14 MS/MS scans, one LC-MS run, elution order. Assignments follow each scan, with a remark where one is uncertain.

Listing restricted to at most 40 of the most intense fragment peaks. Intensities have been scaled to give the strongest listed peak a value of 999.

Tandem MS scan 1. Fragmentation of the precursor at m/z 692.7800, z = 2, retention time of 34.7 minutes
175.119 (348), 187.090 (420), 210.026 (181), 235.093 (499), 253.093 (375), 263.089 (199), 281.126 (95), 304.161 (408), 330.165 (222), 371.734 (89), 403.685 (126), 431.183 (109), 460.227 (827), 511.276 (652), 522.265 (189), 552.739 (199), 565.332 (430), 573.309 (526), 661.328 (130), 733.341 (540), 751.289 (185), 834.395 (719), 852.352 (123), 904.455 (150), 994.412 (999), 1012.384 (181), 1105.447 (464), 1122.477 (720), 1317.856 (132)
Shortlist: {"MMQC(+57.02)TC(+57.02)LGNNR": 0.99}
Mass error: -4.4 ppm
Backbone bonds with an ion: 7 of 10
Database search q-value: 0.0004
Organism: Salmo salar
Peptide ends: one end was not made by the enzyme
Labelled peaks:
175.119 348 y1
187.090 420 unknown
210.026 181 unknown
235.093 499 a2
253.093 375 unknown
263.089 199 b2
281.126 95 unknown
304.161 408 unknown
330.165 222 unknown
371.734 89 unknown
403.685 126 unknown
431.183 109 unknown
460.227 827 y4
511.276 652 unknown
522.265 189 unknown
552.739 199 y9-18^2
565.332 430 unknown
573.309 526 y5
661.328 130 unknown
733.341 540 y6
751.289 185 unknown
834.395 719 y7
852.352 123 unknown
904.455 150 unknown
994.412 999 y8
1012.384 181 unknown
1105.447 464 y9-17
1122.477 720 y9
1317.856 132 unknown

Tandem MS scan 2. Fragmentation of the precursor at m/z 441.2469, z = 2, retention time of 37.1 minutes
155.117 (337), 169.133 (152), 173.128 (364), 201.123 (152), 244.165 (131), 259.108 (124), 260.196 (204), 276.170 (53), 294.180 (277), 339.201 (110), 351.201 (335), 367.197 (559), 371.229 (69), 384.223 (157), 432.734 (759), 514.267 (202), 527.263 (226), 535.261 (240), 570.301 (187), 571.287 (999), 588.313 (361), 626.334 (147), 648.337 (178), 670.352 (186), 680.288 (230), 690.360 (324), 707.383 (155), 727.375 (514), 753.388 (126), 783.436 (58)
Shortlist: {"(+26.02)-KGTAFGFK": 0.90}
Mass error: -1.6 ppm
Backbone bonds with an ion: 5 of 7
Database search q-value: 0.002
Labelled peaks:
155.117 337 b1
169.133 152 unknown
173.128 364 unknown
201.123 152 unknown
244.165 131 unknown
259.108 124 unknown
260.196 204 unknown
276.170 53 y2-18
294.180 277 y2
339.201 110 unknown
351.201 335 y3
367.197 559 b4-17
371.229 69 unknown
384.223 157 b4
432.734 759 precursor-17^2
514.267 202 b5-17
527.263 226 unknown
535.261 240 unknown
570.301 187 b6-18
571.287 999 b6-17
588.313 361 b6
626.334 147 unknown
648.337 178 unknown
670.352 186 y6
680.288 230 unknown
690.360 324 unknown
707.383 155 unknown
727.375 514 y7
753.388 126 unknown
783.436 58 unknown

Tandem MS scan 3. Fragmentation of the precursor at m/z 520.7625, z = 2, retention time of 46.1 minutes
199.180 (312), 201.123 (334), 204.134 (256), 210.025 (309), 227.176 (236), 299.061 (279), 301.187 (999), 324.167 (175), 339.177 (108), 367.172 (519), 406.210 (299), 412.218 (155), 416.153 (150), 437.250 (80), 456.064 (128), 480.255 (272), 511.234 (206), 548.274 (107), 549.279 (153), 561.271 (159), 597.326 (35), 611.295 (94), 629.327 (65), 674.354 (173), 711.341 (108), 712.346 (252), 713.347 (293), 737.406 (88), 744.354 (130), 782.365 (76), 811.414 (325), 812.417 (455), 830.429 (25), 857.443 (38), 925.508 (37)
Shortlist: {"(+43.01)-SVHIMEPGK": 0.90}
Mass error: -1.6 ppm
Backbone bonds with an ion: 6 of 8
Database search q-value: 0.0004
Labelled peaks:
199.180 312 unknown
201.123 334 unknown
204.134 256 y2
210.025 309 unknown
227.176 236 unknown
299.061 279 unknown
301.187 999 y3
324.167 175 unknown
339.177 108 a3
367.172 519 b3
406.210 299 y7^2
412.218 155 y4-18
416.153 150 unknown
437.250 80 unknown
456.064 128 unknown
480.255 272 b4
511.234 206 internal-HIME
548.274 107 unknown
549.279 153 unknown
561.271 159 y5
597.326 35 unknown
611.295 94 b5
629.327 65 unknown
674.354 173 y6
711.341 108 unknown
712.346 252 unknown
713.347 293 unknown
737.406 88 unknown
744.354 130 unknown
782.365 76 unknown
811.414 325 y7
812.417 455 unknown
830.429 25 unknown
857.443 38 unknown
925.508 37 unknown

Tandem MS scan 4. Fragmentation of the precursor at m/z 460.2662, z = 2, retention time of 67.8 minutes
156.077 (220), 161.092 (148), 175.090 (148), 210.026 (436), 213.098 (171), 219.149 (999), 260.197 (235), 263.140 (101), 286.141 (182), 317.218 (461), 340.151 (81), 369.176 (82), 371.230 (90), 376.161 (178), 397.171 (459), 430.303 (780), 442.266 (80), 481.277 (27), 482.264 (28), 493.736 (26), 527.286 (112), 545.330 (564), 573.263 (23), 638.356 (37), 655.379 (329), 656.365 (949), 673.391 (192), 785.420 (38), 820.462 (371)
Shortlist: {"VFQN(+0.98)LGLK": 0.99}
Mass error: +0.4 ppm
Backbone bonds with an ion: 6 of 7
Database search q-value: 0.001
Organism: Salmo salar
Labelled peaks:
156.077 220 unknown
161.092 148 unknown
175.090 148 unknown
210.026 436 unknown
213.098 171 unknown
219.149 999 a2
260.197 235 y2
263.140 101 unknown
286.141 182 internal-N(+0.98)LG
317.218 461 y3
340.151 81 unknown
369.176 82 unknown
371.230 90 unknown
376.161 178 unknown
397.171 459 unknown
430.303 780 y4
442.266 80 unknown
481.277 27 unknown
482.264 28 unknown
493.736 26 unknown
527.286 112 unknown
545.330 564 y5
573.263 23 unknown
638.356 37 unknown
655.379 329 unknown
656.365 949 y6-17
673.391 192 y6
785.420 38 unknown
820.462 371 y7

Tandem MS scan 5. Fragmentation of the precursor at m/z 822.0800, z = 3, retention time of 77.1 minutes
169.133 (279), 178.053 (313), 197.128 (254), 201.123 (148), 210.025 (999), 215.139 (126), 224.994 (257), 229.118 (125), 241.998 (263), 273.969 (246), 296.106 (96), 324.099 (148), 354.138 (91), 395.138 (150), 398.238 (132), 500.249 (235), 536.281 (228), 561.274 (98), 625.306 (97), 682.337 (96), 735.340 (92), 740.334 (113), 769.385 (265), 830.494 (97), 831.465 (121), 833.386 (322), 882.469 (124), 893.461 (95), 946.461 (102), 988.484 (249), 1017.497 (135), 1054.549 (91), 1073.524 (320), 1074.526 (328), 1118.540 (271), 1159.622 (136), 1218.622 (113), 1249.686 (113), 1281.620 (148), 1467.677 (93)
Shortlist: {"AVQNLDDIKNAYTALSVM(+15.99)HSEK isolated at M+1": 0.70, "AVQNLDDIKN(+0.98)AYTALSVM(+15.99)HSEK": 0.15}
Labelled peaks for the leading candidate:
169.133 279 unknown
178.053 313 unknown
197.128 254 unknown
201.123 148 unknown
210.025 999 unknown
215.139 126 unknown
224.994 257 unknown
229.118 125 unknown
241.998 263 unknown
273.969 246 unknown
296.106 96 unknown
324.099 148 unknown
354.138 91 unknown
395.138 150 unknown
398.238 132 unknown
500.249 235 y4
536.281 228 unknown
561.274 98 unknown
625.306 97 unknown
682.337 96 unknown
735.340 92 unknown
740.334 113 unknown
769.385 265 y7-64
830.494 97 unknown
831.465 121 unknown
833.386 322 y7
882.469 124 y8-64
893.461 95 unknown
946.461 102 y8
988.484 249 unknown
1017.497 135 y9
1054.549 91 y10-64
1073.524 320 unknown
1074.526 328 y19-17^2
1118.540 271 y10
1159.622 136 unknown
1218.622 113 unknown
1249.686 113 unknown
1281.620 148 y11
1467.677 93 unknown

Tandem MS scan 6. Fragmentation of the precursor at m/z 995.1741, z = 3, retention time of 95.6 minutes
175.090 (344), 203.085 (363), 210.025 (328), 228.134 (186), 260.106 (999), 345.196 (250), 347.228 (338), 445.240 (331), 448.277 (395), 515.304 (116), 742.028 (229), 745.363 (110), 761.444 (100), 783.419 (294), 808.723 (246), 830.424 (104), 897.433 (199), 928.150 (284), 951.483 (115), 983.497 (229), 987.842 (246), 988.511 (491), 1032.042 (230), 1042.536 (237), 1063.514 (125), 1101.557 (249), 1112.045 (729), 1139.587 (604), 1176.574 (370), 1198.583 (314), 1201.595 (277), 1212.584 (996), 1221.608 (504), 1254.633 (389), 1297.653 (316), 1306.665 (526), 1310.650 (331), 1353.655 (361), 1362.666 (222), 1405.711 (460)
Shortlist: {"MAGLGLYGHYVRPHVGTYLDEAITSIK, carrying a sodium ion in place of a proton (+21.982 Da) at an undetermined site": 0.40}
Labelled peaks:
175.090 344 a2
203.085 363 b2
210.025 328 unknown
228.134 186 internal-GLG
260.106 999 b3
345.196 250 unknown
347.228 338 y3
445.240 331 unknown
448.277 395 y4
515.304 116 unknown
742.028 229 unknown
745.363 110 b8-18
761.444 100 y7
783.419 294 unknown
808.723 246 unknown
830.424 104 unknown
897.433 199 unknown
928.150 284 unknown
951.483 115 unknown
983.497 229 unknown
987.842 246 unknown
988.511 491 unknown
1032.042 230 unknown
1042.536 237 y18^2
1063.514 125 b10
1101.557 249 unknown
1112.045 729 b20^2
1139.587 604 y20^2
1176.574 370 b21^2
1198.583 314 unknown
1201.595 277 unknown
1212.584 996 y21-17^2
1221.608 504 unknown
1254.633 389 unknown
1297.653 316 y23-17^2
1306.665 526 unknown
1310.650 331 b24-17^2
1353.655 361 b25-18^2
1362.666 222 b25^2
1405.711 460 unknown

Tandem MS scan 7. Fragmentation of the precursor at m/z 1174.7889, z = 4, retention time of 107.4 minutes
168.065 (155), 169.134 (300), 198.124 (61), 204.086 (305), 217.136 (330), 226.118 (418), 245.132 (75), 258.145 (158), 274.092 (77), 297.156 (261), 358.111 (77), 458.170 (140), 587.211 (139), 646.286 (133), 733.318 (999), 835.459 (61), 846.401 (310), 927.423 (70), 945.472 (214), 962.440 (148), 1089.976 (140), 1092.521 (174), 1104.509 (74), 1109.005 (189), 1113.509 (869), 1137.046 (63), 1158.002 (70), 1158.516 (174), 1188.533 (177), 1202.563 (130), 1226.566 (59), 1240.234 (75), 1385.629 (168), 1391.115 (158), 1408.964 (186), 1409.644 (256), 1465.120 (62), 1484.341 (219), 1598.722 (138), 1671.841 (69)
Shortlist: {"IMPQASFDQLHMVSETVHDVLHAC(+57.02)C(+57.02)KDEQGHFVLPC(+57.02)AEEK isolated at M+3": 0.30, "IMPQASFDQ(+0.98)LHMVSETVHDVLHAC(+57.02)C(+57.02)KDEQGHFVLPC(+57.02)AEEK isolated at M+2": 0.10, "IMPQ(+0.98)ASFDQLHMVSETVHDVLHAC(+57.02)C(+57.02)KDEQGHFVLPC(+57.02)AEEK isolated at M+2": 0.10, "IMPQASFDQLHMVSETVHDVLHAC(+57.02)C(+57.02)KDEQ(+0.98)GHFVLPC(+57.02)AEEK isolated at M+2": 0.10}
Labelled peaks for the leading candidate:
168.065 155 unknown
169.134 300 unknown
198.124 61 unknown
204.086 305 unknown
217.136 330 a2
226.118 418 unknown
245.132 75 b2
258.145 158 y2-18
274.092 77 unknown
297.156 261 internal-PQA
358.111 77 unknown
458.170 140 internal-PC(+57.02)AE
587.211 139 internal-PC(+57.02)AEE
646.286 133 internal-PQASFD
733.318 999 y6
835.459 61 unknown
846.401 310 y7
927.423 70 unknown
945.472 214 y8
962.440 148 unknown
1089.976 140 unknown
1092.521 174 unknown
1104.509 74 unknown
1109.005 189 unknown
1113.509 869 unknown
1137.046 63 unknown
1158.002 70 y19^2
1158.516 174 unknown
1188.533 177 unknown
1202.563 130 unknown
1226.566 59 unknown
1240.234 75 unknown
1385.629 168 unknown
1391.115 158 unknown
1408.964 186 unknown
1409.644 256 unknown
1465.120 62 unknown
1484.341 219 unknown
1598.722 138 unknown
1671.841 69 unknown

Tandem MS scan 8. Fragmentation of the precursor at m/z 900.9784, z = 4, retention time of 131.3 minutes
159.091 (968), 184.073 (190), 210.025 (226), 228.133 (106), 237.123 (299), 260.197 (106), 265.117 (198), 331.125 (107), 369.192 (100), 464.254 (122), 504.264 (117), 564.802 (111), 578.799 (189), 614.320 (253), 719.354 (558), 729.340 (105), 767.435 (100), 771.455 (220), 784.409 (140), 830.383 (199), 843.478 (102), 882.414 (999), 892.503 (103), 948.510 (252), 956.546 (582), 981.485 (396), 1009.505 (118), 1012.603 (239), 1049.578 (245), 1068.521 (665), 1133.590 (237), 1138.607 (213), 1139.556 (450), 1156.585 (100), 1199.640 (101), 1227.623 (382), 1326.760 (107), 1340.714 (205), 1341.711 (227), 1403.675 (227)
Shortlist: {"KLDSITLQINSLKTEVQWVTYASVYSQDELK isolated at M+1": 0.90}
Backbone bonds with an ion: 14 of 30
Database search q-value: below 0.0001
Organism: Salmo salar
Labelled peaks:
159.091 968 W immonium
184.073 190 unknown
210.025 226 unknown
228.133 106 internal-IN
237.123 299 internal-TY-28
260.197 106 y2
265.117 198 internal-TY
331.125 107 internal-SQD
369.192 100 unknown
464.254 122 unknown
504.264 117 y4
564.802 111 unknown
578.799 189 unknown
614.320 253 y5-18
719.354 558 y6
729.340 105 unknown
767.435 100 unknown
771.455 220 b7
784.409 140 unknown
830.383 199 unknown
843.478 102 unknown
882.414 999 y7
892.503 103 b16^2
948.510 252 unknown
956.546 582 b17^2
981.485 396 y8
1009.505 118 unknown
1012.603 239 b9
1049.578 245 b18^2
1068.521 665 y9
1133.590 237 unknown
1138.607 213 unknown
1139.556 450 y10
1156.585 100 unknown
1199.640 101 unknown
1227.623 382 unknown
1326.760 107 b12
1340.714 205 unknown
1341.711 227 unknown
1403.675 227 y12

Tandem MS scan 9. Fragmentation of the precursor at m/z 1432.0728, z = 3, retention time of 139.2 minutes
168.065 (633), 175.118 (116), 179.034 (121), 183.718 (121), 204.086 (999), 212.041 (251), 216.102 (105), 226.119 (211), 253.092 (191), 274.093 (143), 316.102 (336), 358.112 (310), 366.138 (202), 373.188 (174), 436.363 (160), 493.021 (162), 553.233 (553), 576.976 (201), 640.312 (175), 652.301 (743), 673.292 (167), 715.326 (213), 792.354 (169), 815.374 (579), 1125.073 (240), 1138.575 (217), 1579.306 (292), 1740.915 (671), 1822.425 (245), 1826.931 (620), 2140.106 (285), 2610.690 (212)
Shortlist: {"DHTQAVYPLLPGGFATLEMLPSKPGLWQLESEVGLSQQR isolated at M+1": 0.60}
Labelled peaks:
168.065 633 unknown
175.118 116 y1
179.034 121 unknown
183.718 121 unknown
204.086 999 unknown
212.041 251 unknown
216.102 105 unknown
226.119 211 unknown
253.092 191 b2
274.093 143 unknown
316.102 336 unknown
358.112 310 unknown
366.138 202 unknown
373.188 174 unknown
436.363 160 unknown
493.021 162 unknown
553.233 553 b5
576.976 201 unknown
640.312 175 unknown
652.301 743 b6
673.292 167 unknown
715.326 213 unknown
792.354 169 unknown
815.374 579 unknown
1125.073 240 unknown
1138.575 217 b10
1579.306 292 unknown
1740.915 671 unknown
1822.425 245 unknown
1826.931 620 y16
2140.106 285 unknown
2610.690 212 unknown

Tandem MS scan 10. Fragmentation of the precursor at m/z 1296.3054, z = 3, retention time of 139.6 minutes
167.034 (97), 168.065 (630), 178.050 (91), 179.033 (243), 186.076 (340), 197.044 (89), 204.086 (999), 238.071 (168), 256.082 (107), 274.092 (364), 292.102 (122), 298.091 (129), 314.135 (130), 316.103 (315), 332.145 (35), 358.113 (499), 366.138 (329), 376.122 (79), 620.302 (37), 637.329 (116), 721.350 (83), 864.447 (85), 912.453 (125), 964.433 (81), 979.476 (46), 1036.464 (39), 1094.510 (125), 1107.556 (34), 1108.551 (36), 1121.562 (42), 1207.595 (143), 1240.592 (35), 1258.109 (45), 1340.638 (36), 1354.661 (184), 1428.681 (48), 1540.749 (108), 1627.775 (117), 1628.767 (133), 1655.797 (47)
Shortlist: {"QKNVNKEFHMLATVFDENLSWFLDDNINQFTK isolated at M+1": 0.70, "QKNVNKEFHMLATVFDEN(+0.98)LSWFLDDNINQFTK": 0.05, "QKNVN(+0.98)KEFHMLATVFDENLSWFLDDNINQFTK": 0.05, "QKN(+0.98)VNKEFHMLATVFDENLSWFLDDNINQFTK": 0.05}
Organism: Salmo salar
Labelled peaks for the leading candidate:
167.034 97 unknown
168.065 630 unknown
178.050 91 unknown
179.033 243 unknown
186.076 340 unknown
197.044 89 unknown
204.086 999 unknown
238.071 168 unknown
256.082 107 unknown
274.092 364 unknown
292.102 122 unknown
298.091 129 unknown
314.135 130 unknown
316.103 315 unknown
332.145 35 unknown
358.113 499 unknown
366.138 329 unknown
376.122 79 unknown
620.302 37 y5-17
637.329 116 y5
721.350 83 unknown
864.447 85 y7
912.453 125 unknown
964.433 81 unknown
979.476 46 y8
1036.464 39 unknown
1094.510 125 y9
1107.556 34 unknown
1108.551 36 b9-17
1121.562 42 unknown
1207.595 143 y10
1240.592 35 unknown
1258.109 45 b21-17^2
1340.638 36 unknown
1354.661 184 y11
1428.681 48 unknown
1540.749 108 y12
1627.775 117 y13
1628.767 133 y13 13C
1655.797 47 unknown

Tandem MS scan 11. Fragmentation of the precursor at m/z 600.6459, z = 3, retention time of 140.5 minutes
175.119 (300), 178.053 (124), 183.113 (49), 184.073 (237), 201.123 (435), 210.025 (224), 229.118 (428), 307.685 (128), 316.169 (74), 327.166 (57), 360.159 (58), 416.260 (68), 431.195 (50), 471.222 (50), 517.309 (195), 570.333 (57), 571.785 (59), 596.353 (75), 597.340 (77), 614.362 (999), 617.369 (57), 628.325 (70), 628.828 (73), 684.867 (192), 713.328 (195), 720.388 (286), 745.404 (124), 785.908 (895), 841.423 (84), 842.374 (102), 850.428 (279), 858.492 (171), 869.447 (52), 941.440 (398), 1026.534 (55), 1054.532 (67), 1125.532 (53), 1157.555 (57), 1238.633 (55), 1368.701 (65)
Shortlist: {"LMDALKHASNMLGELR isolated at M+1": 0.45, "LDMALKHASNMLGELR isolated at M+1": 0.15}
Labelled peaks for the leading candidate:
175.119 300 y1
178.053 124 unknown
183.113 49 unknown
184.073 237 unknown
201.123 435 unknown
210.025 224 unknown
229.118 428 y4-17^2
307.685 128 unknown
316.169 74 unknown
327.166 57 unknown
360.159 58 b3
416.260 68 unknown
431.195 50 b4
471.222 50 unknown
517.309 195 unknown
570.333 57 y5-17
571.785 59 unknown
596.353 75 unknown
597.340 77 unknown
614.362 999 unknown
617.369 57 unknown
628.325 70 y11^2
628.828 73 y11^2 13C
684.867 192 y12^2
713.328 195 unknown
720.388 286 y13^2
745.404 124 unknown
785.908 895 unknown
841.423 84 unknown
842.374 102 unknown
850.428 279 unknown
858.492 171 unknown
869.447 52 unknown
941.440 398 unknown
1026.534 55 unknown
1054.532 67 unknown
1125.532 53 unknown
1157.555 57 unknown
1238.633 55 y11-17
1368.701 65 unknown

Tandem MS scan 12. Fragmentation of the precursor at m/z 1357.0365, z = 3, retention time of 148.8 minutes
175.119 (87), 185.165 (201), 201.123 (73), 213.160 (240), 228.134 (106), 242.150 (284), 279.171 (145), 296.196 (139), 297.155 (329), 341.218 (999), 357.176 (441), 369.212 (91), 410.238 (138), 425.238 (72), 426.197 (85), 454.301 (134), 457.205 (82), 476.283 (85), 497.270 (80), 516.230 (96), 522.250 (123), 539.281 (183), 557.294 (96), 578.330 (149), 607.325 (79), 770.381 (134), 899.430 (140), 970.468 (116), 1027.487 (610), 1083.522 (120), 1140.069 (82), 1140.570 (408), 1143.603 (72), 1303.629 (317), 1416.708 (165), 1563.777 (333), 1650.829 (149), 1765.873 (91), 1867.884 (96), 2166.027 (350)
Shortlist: {"LQDISIPAQ(+0.98)ISVPEFTILSSYTVPAMNIDFEEIKEK isolated at M+2": 0.30, "LQDISIPAQISVPEFTILSSYTVPAMNIDFEEIKEK isolated at M+3": 0.25}
Labelled peaks for the leading candidate:
175.119 87 unknown
185.165 201 unknown
201.123 73 unknown
213.160 240 unknown
228.134 106 unknown
242.150 284 b2
279.171 145 unknown
296.196 139 unknown
297.155 329 unknown
341.218 999 unknown
357.176 441 b3
369.212 91 unknown
410.238 138 unknown
425.238 72 unknown
426.197 85 unknown
454.301 134 unknown
457.205 82 unknown
476.283 85 unknown
497.270 80 unknown
516.230 96 unknown
522.250 123 unknown
539.281 183 b5-18
557.294 96 b5
578.330 149 unknown
607.325 79 unknown
770.381 134 unknown
899.430 140 unknown
970.468 116 unknown
1027.487 610 unknown
1083.522 120 unknown
1140.069 82 unknown
1140.570 408 unknown
1143.603 72 unknown
1303.629 317 unknown
1416.708 165 unknown
1563.777 333 y13
1650.829 149 y29^2
1765.873 91 unknown
1867.884 96 unknown
2166.027 350 unknown

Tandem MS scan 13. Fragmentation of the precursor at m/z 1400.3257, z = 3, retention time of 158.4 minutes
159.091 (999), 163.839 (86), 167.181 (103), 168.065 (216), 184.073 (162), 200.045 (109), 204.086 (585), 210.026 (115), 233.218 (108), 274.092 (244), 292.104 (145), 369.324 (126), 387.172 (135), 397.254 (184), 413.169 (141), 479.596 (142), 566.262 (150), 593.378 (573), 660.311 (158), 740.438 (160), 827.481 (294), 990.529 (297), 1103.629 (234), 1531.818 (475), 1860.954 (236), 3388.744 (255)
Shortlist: {"DIWSGTPEGEFVSMGVYSSSNSYSVAEDLIYSFPVHIK isolated at M+1": 0.55, "DIWSGTPEGEFVSMGVYSSSN(+0.98)SYSVAEDLIYSFPVHIK": 0.05}
Labelled peaks for the leading candidate:
159.091 999 W immonium
163.839 86 unknown
167.181 103 unknown
168.065 216 unknown
184.073 162 unknown
200.045 109 unknown
204.086 585 unknown
210.026 115 unknown
233.218 108 unknown
274.092 244 unknown
292.104 145 unknown
369.324 126 unknown
387.172 135 unknown
397.254 184 y3
413.169 141 internal-PEGE
479.596 142 unknown
566.262 150 unknown
593.378 573 y5
660.311 158 b6
740.438 160 y6
827.481 294 y7
990.529 297 y8
1103.629 234 y9
1531.818 475 y13
1860.954 236 unknown
3388.744 255 unknown

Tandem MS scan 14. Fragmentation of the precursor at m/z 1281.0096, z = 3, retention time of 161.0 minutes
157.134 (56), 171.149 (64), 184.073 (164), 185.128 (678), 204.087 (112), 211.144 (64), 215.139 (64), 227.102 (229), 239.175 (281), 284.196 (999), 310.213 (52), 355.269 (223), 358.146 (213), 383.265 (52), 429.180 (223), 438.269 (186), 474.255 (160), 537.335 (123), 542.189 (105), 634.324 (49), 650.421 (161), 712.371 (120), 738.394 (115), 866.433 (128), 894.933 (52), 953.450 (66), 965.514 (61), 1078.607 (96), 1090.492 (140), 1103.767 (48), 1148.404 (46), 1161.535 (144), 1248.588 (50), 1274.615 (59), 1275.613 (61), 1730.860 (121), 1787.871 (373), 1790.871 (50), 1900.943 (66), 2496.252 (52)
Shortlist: {"LAVVPEMAPVVQLLVYSMLPSETVIAHSMNFPTEK": 0.85}
Mass error: +4.0 ppm
Backbone bonds with an ion: 9 of 34
Labelled peaks:
157.134 56 a2
171.149 64 unknown
184.073 164 unknown
185.128 678 b2
204.087 112 unknown
211.144 64 internal-LP
215.139 64 unknown
227.102 229 internal-PE
239.175 281 unknown
284.196 999 b3
310.213 52 unknown
355.269 223 a4
358.146 213 unknown
383.265 52 b4
429.180 223 internal-PEMA
438.269 186 unknown
474.255 160 y4
537.335 123 internal-PVVQL
542.189 105 unknown
634.324 49 unknown
650.421 161 internal-PVVQLL
712.371 120 unknown
738.394 115 unknown
866.433 128 unknown
894.933 52 unknown
953.450 66 unknown
965.514 61 unknown
1078.607 96 unknown
1090.492 140 y9
1103.767 48 unknown
1148.404 46 unknown
1161.535 144 y10
1248.588 50 unknown
1274.615 59 y11
1275.613 61 y11 13C
1730.860 121 unknown
1787.871 373 y16
1790.871 50 unknown
1900.943 66 y17
2496.252 52 unknown

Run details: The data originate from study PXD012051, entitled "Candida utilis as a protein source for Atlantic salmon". Sample species: Salmo salar. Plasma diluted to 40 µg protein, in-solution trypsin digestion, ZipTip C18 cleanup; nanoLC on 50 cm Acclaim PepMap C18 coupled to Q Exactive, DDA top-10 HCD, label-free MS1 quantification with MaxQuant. Recorded for this sample: material: blood plasma. The protease used was trypsin. Note that the instrument was Q Exactive.